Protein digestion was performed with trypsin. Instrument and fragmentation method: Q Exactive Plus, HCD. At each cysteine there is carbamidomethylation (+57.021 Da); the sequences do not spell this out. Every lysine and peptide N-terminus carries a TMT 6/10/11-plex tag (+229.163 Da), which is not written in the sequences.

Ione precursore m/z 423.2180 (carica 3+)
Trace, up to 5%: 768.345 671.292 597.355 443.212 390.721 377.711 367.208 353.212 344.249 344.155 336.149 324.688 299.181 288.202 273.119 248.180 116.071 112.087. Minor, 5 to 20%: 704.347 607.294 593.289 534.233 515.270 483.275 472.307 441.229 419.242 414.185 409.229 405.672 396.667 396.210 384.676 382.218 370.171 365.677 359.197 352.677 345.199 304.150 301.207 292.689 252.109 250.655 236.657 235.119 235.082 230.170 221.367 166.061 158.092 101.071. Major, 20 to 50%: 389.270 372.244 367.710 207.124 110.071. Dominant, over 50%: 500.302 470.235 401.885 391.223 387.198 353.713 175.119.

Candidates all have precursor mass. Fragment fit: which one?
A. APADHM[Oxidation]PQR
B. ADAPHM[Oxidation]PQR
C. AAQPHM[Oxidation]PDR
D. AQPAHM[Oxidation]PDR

C (AAQPHM[Oxidation]PDR). For the b and y ions, the match counts are 2 for A, 2 for B, 13 for C and 9 for D.

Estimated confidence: 99%
Peak identities: b3 (500.302), precursor-CH4SO 3+ (401.885), y1 (175.119), y4-CH4SO (470.235), y3 (387.198), b5 2+ (367.710), b2 (372.244), H immonium (110.071), y5-CH4SO (607.294), y6-CH4SO 2+ (352.677), y4 (534.233), y6-CH4SO (704.347), a3 (472.307), b1 (301.207), b5-NH3 2+ (359.197), y6 2+ (384.676), Q immonium (101.071), b3-NH3 (483.275), b6 2+ (441.229), y5-CH4SO 2+ (304.150), cleaved tag (230.170), y1-NH3 (158.092), y3-NH3 (370.171), y5 2+ (336.149), y5 (671.292), y6 (768.345), R-NH3 immonium (112.087), a2 (344.249), y2-NH3 (273.119), b4 (597.355)